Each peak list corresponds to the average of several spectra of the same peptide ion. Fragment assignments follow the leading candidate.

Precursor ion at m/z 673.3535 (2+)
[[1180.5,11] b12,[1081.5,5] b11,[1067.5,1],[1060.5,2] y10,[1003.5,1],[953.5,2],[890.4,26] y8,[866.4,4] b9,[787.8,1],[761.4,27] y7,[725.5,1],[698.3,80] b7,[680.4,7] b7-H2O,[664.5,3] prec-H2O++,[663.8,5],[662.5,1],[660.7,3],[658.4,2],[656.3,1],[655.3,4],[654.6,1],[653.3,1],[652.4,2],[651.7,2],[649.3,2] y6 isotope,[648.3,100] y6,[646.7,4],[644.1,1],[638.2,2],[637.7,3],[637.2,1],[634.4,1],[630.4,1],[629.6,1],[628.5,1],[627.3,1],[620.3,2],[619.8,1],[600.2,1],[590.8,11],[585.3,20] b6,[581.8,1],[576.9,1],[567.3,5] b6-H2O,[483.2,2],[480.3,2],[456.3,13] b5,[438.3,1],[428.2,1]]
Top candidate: GDLGIEIPASQVF
Posterior probability: 99%
PTMs: none; Formula: C61H96N14O20; Bonds covered: 7 of 12; Protein's organism: Schizosaccharomyces pombe; Order not fixed by the main ion series: G1-L3, G4-I5, P8-A9, S10-Q11

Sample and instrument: Sample: Schizosaccharomyces pombe. The method of fragmentation was CID. Expect fragment mass errors of up to 0.5 m/z.